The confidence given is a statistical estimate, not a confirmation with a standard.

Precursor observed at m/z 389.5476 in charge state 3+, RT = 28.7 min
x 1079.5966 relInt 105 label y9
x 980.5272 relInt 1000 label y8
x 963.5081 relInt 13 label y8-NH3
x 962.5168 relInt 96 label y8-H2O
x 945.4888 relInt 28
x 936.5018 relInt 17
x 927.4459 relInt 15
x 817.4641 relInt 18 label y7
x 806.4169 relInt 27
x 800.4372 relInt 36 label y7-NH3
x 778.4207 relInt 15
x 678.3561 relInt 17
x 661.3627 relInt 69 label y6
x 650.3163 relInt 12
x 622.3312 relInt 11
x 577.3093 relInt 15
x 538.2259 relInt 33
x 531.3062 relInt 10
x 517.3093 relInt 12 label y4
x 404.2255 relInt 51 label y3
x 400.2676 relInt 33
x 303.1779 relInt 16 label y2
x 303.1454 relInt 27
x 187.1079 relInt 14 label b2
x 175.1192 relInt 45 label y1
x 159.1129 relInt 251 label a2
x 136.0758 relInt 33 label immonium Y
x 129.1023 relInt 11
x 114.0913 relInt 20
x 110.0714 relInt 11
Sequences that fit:
* SVYRGSLTQR [very strong, 99%]
Modified residues: none
Formula: C49H83N17O16
Calculated mass: 1165.6204 Da
Precursor error: +0.5 ppm
Intensity explained: 85%
From protein: Melanophilin (MLPH, Q9BV36)
Residues: 569-578
Protein's organism: Homo sapiens
Residues the ladder does not order: G5-S6

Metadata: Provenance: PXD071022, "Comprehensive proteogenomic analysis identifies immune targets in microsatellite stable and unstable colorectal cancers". Source organism: Homo sapiens. Conditions of this sample: material: primary tumor tissue (colon); clinical group: colorectal adenocarcinoma; extract: HLA class I peptides (W6/32 immunoprecipitation). Digestion protocol: none (no protease). The instrument used was Orbitrap Ascend.